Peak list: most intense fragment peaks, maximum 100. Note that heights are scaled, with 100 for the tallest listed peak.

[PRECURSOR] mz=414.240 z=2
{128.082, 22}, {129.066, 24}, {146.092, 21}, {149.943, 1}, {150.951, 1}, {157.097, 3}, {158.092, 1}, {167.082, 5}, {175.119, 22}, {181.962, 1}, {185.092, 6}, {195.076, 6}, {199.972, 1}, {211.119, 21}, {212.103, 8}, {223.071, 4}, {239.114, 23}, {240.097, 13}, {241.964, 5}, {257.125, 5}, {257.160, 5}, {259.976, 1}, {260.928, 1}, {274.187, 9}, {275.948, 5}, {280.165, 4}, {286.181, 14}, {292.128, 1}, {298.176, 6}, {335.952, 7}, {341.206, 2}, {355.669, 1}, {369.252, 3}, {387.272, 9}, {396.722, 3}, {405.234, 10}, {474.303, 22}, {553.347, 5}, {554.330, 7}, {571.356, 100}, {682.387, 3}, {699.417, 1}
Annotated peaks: 175.119 is y1 +R; 274.187 is y2 +V; 387.272 is y3 +I; 474.303 is y4 +S; 571.356 is y5 +P; 286.181 is y5++; 699.417 is y6 +Q; 257.125 is b2 +QQ; 158.092 is y1-NH3; 257.160 is y2-NH3; 553.347 is y5-H2O; 554.330 is y5-NH3; 682.387 is y6-NH3; 341.206 is y6-H2O++; 239.114 is b2-H2O; 240.097 is b2-NH3; 405.234 is precursor-H2O++; 157.097 is internal-PS-CO; 167.082 is internal-PS-H2O; 185.092 is internal-PS; 280.165 is internal-PSI-H2O; 298.176 is internal-PSI
Possible sequences:
1. QQPSIVR (high)
Monoisotopic mass: 826.4661 Da
Share of listed intensity explained: 67%
Backbone bonds with an ion: 6 of 6
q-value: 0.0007
Neutral mass: 826.465 Da
Order taken from the database: none

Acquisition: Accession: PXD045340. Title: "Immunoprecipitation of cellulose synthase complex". Source organism: Arabidopsis thaliana. The protease used was trypsin. Measured on Q Exactive (HCD).